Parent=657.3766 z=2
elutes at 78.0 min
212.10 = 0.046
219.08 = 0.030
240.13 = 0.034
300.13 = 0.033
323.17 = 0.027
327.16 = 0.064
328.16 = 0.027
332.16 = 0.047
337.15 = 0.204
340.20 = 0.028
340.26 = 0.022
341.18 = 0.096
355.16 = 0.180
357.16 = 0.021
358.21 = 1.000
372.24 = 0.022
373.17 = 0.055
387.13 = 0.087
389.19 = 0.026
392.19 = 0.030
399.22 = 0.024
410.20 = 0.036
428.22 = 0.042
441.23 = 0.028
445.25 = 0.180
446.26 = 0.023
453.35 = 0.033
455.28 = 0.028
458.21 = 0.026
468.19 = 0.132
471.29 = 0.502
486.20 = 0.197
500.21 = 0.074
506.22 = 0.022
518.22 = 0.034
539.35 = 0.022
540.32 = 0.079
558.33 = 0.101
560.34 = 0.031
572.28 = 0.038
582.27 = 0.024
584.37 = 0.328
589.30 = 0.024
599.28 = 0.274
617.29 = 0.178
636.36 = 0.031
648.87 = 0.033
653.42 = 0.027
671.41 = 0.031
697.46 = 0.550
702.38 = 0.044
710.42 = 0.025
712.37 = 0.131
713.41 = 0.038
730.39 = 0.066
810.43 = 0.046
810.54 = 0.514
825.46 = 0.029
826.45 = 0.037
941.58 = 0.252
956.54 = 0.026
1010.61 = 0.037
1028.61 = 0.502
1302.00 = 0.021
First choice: EGVSMLILLPNK 99%
Mods: none
Elemental formula: C59H104N14O17S
Calculated monoisotopic mass: 1312.7425 Da
Share of listed intensity explained: 75%
Bond coverage: 7 of 11
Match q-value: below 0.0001
Observed mass: 1312.739 Da
Residues the ladder does not order: E1-V3, P10-K12
Interpreted peaks: int(PN) at 212.10, int(SM) at 219.08, int(SML) at 332.16, y3-H2O at 340.20, int(LIL) at 340.26, y3-NH3 at 341.18, b4-H2O at 355.16, y3 at 358.21, b4 at 373.17, int(SMLI) at 445.25, y4 at 471.29, b5-H2O at 486.20, y5 at 584.37, a6 at 589.30, b6-H2O at 599.28, b6 at 617.29, p-NH3 2+ at 648.87, y6 at 697.46, b7-H2O at 712.37, y7 at 810.54, y8 at 941.58, b9 at 956.54, y9-H2O at 1010.61, y9 at 1028.61

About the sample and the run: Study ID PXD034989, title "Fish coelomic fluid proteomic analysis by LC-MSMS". Proteolysis was carried out with trypsin. Data acquired on timsTOF Pro.